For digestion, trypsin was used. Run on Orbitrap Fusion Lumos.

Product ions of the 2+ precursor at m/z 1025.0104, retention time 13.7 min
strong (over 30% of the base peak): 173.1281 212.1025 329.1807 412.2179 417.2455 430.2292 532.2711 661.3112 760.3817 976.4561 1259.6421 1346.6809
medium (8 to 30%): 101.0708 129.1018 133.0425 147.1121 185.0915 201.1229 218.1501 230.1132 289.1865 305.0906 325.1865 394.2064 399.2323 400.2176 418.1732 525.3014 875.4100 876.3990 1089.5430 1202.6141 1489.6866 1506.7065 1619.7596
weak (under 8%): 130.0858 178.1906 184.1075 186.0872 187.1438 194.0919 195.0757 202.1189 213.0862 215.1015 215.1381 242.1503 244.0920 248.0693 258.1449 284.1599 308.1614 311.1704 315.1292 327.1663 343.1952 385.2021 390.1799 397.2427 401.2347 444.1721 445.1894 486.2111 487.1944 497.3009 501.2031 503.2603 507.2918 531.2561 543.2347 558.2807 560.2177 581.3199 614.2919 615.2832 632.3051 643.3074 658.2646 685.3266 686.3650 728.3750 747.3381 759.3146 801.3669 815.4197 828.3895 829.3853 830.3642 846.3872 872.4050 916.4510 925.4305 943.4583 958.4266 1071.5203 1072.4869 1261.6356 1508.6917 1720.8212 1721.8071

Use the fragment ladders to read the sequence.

For precursor m/z 1025.0104 and charge 2+: neutral mass 2048.006 Da.

In the y series, reading runs from the C-terminus and begins at water plus a proton (19.018):
y1 147.1121: +128.0943 = K
y2 218.1501: +71.0380 = A
y3 289.1865: +71.0364 = A
y4 417.2455: +128.0590 = Q
y5 532.2711: +115.0256 = D
y6 661.3112: +129.0401 = E
y7 760.3817: +99.0705 = V
y8 875.4100: +115.0283 = D
y9 976.4561: +101.0461 = T
y10 1089.5430: +113.0869 = L/I
y11 1202.6141: +113.0711 = L/I
y12 1259.6421: +57.0280 = G
y13 1346.6809: +87.0388 = S
y14 1506.7065: +160.0256 = C(+57.02)
y16 1720.8212: +214.1147 = possibly D + V, or L/I + T
Last y -> MH+ (whole peptide): 328.19 = an open gap

Series: b; read from: N-terminus; start: a proton (1.007):
b2 201.1229: +200.1156 = possibly L/I + S, or T + V
b3 329.1807: +128.0578 = Q
b4 430.2292: +101.0485 = T

Between the cleavages of b 430.2292 and y 1506.7065, by the precursor mass: 113.09 = L/I

Putting the steps together: [200.1156]QTLC[Carbamidomethyl]SGLLTDVEDQAAK. This is not a full sequence. L = Leu or Ile.

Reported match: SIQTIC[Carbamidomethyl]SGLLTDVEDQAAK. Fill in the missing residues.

200.1156: SI, 200.116 by calculation
Total: 2048.010 Da calculated, 2048.006 Da from the precursor.

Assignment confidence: 99%
Fragment annotation: immonium Q (101.0708) | y1-H2O (129.1018) | y1-NH3 (130.0858) | immonium C(cam) (133.0425) | y1 (147.1121) | a2 (173.1281) | internal TI-CO (187.1438) | b2 (201.1229) | internal QT-CO (202.1189) | internal QT-H2O (212.1025) | internal DV (215.1015) | internal TI (215.1381) | y2 (218.1501) | internal QT (230.1132) | internal IQ (242.1503) | internal DQ (244.0920) | internal C[Carbamidomethyl]S (248.0693) | internal SGL (258.1449) | y3 (289.1865) | internal C[Carbamidomethyl]SG (305.0906) | b3-H2O (311.1704) | internal DQA (315.1292) | internal IQT-H2O (325.1865) | b3 (329.1807) | internal IQT (343.1952) | y4-H2O (399.2323) | y4-NH3 (400.2176) | b4-H2O (412.2179) | y4 (417.2455) | internal IC[Carbamidomethyl]SG (418.1732) | b4 (430.2292) | internal EDQA (444.1721) | internal TDVE (445.1894) | b5-H2O (525.3014) | y5 (532.2711) | y6-H2O (643.3074) | y6 (661.3112) | b6-H2O (685.3266) | y7 (760.3817) | b8-H2O (829.3853) | b8-NH3 (830.3642) | y8 (875.4100) | b9-NH3 (943.4583) | y9 (976.4561) | y10-H2O (1071.5203) | y10 (1089.5430) | y11 (1202.6141) | y12 (1259.6421) | y13 (1346.6809) | y14-NH3 (1489.6866) | y14 (1506.7065) | y16 (1720.8212)